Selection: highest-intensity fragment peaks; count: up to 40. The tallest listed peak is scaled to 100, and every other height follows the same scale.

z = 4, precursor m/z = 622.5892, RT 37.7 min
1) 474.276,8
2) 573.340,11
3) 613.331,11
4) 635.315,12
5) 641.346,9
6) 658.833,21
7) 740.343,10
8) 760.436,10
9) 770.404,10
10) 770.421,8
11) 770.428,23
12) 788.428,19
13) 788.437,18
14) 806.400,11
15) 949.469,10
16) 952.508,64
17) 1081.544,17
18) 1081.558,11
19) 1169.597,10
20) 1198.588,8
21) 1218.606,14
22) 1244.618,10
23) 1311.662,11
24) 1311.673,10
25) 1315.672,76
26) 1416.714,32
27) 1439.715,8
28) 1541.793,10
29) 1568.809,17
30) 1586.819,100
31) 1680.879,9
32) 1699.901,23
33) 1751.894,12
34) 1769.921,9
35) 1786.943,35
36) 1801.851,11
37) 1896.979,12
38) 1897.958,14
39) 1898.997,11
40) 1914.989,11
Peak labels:
474.28,b4
573.34,b5
613.33,y5
760.44,a7
770.42,b7-18
788.44,b7
949.47,y17-17(2+)
952.51,y8
1081.56,y9
1218.61,y10
1315.67,y11
1416.71,y12
1568.81,y14-18
1586.82,y14
1699.90,y15
1769.92,y16-17
1786.94,y16
1896.98,y17-18
1897.96,y17-17
1914.99,y17
Best match: MKITVQSIGLTPHEPLESHIEK
Reliability: very strong
Could also be: n/a
Cleavages seen: 11 of 21 | From protein: Ribosome-associated translation inhibitor RaiA (D1631_17150, A0A3M7L9B3) | Protein's organism: Chryseobacterium nematophagum | Measured neutral mass: 2486.328 Da

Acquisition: The sample was obtained from Chryseobacterium nematophagum. Enzyme: trypsin. For these measurements the instrument was timsTOF HT.